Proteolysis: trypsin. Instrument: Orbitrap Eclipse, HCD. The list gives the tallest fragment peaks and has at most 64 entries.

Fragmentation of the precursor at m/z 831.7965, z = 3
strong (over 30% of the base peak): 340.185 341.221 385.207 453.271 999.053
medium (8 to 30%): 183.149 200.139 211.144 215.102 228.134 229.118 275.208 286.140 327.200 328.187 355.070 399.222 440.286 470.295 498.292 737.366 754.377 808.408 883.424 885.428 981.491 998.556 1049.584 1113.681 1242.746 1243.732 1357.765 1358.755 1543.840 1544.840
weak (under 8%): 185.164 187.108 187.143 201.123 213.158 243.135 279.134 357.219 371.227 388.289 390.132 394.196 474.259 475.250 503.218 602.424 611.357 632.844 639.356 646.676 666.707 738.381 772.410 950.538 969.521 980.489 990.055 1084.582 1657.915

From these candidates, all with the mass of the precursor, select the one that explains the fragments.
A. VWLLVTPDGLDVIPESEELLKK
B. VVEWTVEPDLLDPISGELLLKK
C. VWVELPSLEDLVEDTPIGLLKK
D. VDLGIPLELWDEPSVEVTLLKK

VDLGIPLELWDEPSVEVTLLKK, labeled D.

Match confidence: 99%
Matched peaks:
187.108 → a2+
215.102 → b2+
275.208 → y2+
286.140 → int. DLG
328.187 → b3+
340.185 → int. PLE
385.207 → b4+
388.289 → y3+
399.222 → int. DLGI
453.271 → int. IPLE
470.295 → a5+
498.292 → b5+
602.424 → y5+
754.377 → int. PLELWD
772.410 → y13++
950.538 → b9+
990.055 → y17-NH3++
998.556 → y17++
1113.681 → y10+
1242.746 → y11+
1357.765 → y12+
1543.840 → y13+